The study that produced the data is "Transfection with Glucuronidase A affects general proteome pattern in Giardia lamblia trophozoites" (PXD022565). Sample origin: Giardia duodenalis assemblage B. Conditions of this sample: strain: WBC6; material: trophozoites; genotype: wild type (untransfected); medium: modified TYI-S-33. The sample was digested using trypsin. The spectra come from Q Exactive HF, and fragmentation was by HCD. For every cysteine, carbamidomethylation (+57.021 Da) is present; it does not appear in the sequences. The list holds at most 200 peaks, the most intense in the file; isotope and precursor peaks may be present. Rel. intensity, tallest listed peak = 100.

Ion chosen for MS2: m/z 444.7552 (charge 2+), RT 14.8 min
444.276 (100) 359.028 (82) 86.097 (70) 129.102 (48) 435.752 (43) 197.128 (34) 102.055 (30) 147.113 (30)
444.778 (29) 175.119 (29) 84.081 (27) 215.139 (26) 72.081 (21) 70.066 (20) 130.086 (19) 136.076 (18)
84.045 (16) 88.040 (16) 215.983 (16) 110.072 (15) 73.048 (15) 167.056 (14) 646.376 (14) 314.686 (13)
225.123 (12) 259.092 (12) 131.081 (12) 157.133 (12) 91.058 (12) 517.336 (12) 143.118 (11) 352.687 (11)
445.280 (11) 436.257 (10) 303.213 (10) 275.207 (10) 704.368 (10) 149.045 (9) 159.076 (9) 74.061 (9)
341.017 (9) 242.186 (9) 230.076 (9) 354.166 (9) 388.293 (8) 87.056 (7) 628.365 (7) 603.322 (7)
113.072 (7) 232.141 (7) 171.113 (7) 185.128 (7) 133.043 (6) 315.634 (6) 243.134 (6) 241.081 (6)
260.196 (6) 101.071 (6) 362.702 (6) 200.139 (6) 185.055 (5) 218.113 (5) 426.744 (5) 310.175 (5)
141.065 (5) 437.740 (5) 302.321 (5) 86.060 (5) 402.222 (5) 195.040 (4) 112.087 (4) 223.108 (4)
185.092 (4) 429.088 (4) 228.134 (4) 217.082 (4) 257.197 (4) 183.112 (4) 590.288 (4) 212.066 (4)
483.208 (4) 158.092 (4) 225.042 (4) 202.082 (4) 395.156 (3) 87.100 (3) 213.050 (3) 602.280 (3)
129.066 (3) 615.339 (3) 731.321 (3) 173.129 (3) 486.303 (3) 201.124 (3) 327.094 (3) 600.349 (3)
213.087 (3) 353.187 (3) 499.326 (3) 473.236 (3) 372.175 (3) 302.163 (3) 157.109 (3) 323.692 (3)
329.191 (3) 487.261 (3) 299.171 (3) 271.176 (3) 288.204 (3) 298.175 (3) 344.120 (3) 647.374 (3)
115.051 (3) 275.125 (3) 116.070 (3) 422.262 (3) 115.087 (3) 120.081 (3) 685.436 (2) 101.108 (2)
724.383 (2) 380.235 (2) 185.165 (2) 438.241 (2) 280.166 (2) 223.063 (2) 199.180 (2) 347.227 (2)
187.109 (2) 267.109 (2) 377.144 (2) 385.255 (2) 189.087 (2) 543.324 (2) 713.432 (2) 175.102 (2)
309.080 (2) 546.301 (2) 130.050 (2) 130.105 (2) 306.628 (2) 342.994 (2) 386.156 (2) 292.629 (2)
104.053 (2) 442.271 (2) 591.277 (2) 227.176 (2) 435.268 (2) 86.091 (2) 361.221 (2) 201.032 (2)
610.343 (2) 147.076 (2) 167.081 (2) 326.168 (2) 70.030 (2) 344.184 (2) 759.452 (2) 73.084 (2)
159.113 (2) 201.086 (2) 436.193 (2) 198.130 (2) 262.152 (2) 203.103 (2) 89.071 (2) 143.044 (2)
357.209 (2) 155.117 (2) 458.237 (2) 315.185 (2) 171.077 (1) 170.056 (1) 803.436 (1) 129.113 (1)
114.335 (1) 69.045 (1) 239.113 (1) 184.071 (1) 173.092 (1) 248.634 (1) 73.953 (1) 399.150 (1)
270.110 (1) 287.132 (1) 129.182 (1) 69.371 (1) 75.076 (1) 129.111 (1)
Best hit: ELEELKK - near certain, 99%
Formula: C39H69N9O14 | Mass error: -0.6 ppm | Explained intensity: 32% | Cleavages seen: 6 of 6 | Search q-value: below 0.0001
Identified fragments:
| m/z | ion |
|---|---|
| 86.10 | immonium L/I |
| 129.10 | y1-H2O |
| 435.75 | p-H2O++ |
| 102.06 | a1 |
| 147.11 | y1 |
| 84.08 | immonium K-NH3 |
| 215.14 | a2 |
| 130.09 | y1-NH3 |
| 84.05 | immonium E-H2O |
| 646.38 | y5 |
| 314.69 | y5-H2O++ |
| 225.12 | b2-H2O |
| 517.34 | y4 |
| 436.26 | p-H2O++ isotope |
| 275.21 | y2 |
| 354.17 | b3-H2O |
| 388.29 | y3 |
| 628.37 | y5-H2O |
| 243.13 | b2 |
| 257.20 | y2-H2O |
| 483.21 | b4-H2O |
| 87.10 | immonium L/I isotope |
| 499.33 | y4-H2O |
| 372.18 | b3 |
| 323.69 | y5++ |
| 647.37 | y5 isotope |
| 101.11 | immonium K |
| 724.38 | b6-H2O |
| 380.24 | y6++ |
| 344.18 | a3 |
| 315.19 | y5-H2O++ isotope |
Looks chimeric with: DNNLAVTGQDKR (3+, m/z 444.23): y1 175.12, b2 230.08, y2 303.21, b3 344.12, y4 546.30, y5 603.32, y6 704.37, y7 803.44